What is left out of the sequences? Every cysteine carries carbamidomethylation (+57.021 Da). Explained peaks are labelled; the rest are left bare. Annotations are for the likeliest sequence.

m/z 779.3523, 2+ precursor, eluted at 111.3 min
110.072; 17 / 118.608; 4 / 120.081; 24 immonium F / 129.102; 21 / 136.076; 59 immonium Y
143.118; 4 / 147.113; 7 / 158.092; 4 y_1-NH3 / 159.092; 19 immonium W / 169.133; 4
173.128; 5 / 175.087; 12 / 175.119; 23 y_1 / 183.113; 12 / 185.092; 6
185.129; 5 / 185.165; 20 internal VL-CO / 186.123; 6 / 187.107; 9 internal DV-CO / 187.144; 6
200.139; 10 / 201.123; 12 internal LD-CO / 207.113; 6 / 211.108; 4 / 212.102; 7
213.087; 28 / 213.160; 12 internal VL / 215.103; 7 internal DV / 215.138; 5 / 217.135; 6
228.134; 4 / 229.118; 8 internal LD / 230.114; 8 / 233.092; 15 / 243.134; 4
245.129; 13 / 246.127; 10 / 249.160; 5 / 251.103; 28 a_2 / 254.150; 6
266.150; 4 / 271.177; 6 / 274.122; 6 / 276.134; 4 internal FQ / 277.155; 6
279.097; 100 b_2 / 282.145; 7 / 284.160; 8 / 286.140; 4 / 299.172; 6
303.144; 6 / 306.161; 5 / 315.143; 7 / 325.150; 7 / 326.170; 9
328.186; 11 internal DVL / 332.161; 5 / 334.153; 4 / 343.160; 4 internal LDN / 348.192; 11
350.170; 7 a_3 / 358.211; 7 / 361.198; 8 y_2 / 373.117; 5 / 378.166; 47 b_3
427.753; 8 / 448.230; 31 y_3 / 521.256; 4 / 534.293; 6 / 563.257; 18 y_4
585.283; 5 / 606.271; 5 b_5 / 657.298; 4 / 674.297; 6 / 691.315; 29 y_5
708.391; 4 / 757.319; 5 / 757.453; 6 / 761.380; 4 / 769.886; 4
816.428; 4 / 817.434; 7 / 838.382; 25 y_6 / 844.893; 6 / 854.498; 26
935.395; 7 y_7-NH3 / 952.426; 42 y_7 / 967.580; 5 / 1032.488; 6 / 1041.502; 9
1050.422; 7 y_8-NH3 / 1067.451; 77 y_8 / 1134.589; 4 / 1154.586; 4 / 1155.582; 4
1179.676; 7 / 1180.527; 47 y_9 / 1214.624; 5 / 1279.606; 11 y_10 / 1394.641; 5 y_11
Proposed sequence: YDVLDNFQDSWR
Match confidence: very high, 99%
Formula: C70H96N18O23; Mass error: +0.3 ppm; Bond coverage: 11 of 11; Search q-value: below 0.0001; Protein match: beta-N-acetylhexosaminidase (NEMVEDRAFT_v1g201552, A7RSQ4); Location: 39-50; Species: Nematostella vectensis

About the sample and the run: The specimen is from Nematostella vectensis. Peptides were produced with trypsin as the protease. The instrument in this experiment was Q Exactive; ions were fragmented by HCD.